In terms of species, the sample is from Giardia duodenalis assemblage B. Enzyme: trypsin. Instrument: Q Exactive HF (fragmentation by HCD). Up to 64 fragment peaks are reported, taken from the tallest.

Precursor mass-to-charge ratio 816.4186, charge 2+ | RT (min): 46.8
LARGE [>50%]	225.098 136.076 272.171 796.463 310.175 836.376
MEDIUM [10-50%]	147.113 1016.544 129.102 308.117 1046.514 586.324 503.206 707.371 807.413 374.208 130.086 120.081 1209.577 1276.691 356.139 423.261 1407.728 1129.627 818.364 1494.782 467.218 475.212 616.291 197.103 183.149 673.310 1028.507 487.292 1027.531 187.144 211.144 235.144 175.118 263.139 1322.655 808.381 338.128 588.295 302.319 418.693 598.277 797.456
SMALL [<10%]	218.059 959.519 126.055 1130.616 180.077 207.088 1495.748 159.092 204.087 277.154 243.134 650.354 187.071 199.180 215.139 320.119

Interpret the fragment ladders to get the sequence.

Given a precursor m/z of 816.4186 and a charge of 2+, the neutral mass equals 1630.823 Da.

y ions: C-terminus first, starting mass water plus a proton (19.018):
y1 147.113: +128.095 = K
y2 310.175: +163.062 = Y
y3 423.261: +113.086 = L/I
y4 586.324: +163.063 = Y
y6 796.463: +210.139 = possibly L/I + P (order not shown)
y7 959.519: +163.056 = Y
y8 1016.544: +57.025 = G
y9 1129.627: +113.083 = L/I
y10 1276.691: +147.064 = F
y11 1407.728: +131.037 = M
What is left from the last y ion to MH+: 224.10 = possibly H + S (order not shown)

For the b series, read from the N-terminus and start from a proton (1.007):
b2 225.098: +224.091 = possibly H + S (order not shown)
b3 356.139: +131.041 = M
b4 503.206: +147.067 = F
b5 616.291: +113.085 = L/I
b6 673.310: +57.019 = G
b7 836.376: +163.066 = Y
b9 1046.514: +210.138 = possibly L/I + P (order not shown)
b10 1209.577: +163.063 = Y
b11 1322.655: +113.078 = L/I
From the last b ion to the whole peptide (MH+, less water): 291.16 = possibly K + Y (order not shown)

That gives (224.091 Da)MFLGY(210.138 Da)YLYK; these steps do not settle the rest. I and L are not distinguished.

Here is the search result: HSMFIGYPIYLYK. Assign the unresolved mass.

- HS: calculated 224.091, observed 224.091
- PI: calculated 210.137, observed 210.138
Its calculated mass is 1630.822 Da, and the precursor gives 1630.823.

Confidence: 99%
Ions assigned: 120.081 (imm. F); 129.102 (y1-H2O); 130.086 (y1-NH3); 136.076 (imm. Y); 147.113 (y1); 183.149 (internal PI-CO); 197.103 (a2); 207.088 (b2-H2O); 211.144 (internal PI); 225.098 (b2); 277.154 (internal IY); 310.175 (y2); 338.128 (b3-H2O); 356.139 (b3); 374.208 (internal YPI); 418.693 (b7 2+); 423.261 (y3); 467.218 (b8 2+); 475.212 (a4); 487.292 (internal PIYL); 503.206 (b4); 586.324 (y4); 588.295 (a5); 598.277 (b5-H2O); 616.291 (b5); 650.354 (internal PIYLY); 673.310 (b6); 796.463 (y6); 807.413 (parent-H2O 2+); 808.381 (a7); 818.364 (b7-H2O); 836.376 (b7); 959.519 (y7); 1016.544 (y8); 1028.507 (b9-H2O); 1046.514 (b9); 1129.627 (y9); 1209.577 (b10); 1276.691 (y10); 1322.655 (b11); 1407.728 (y11); 1494.782 (y12)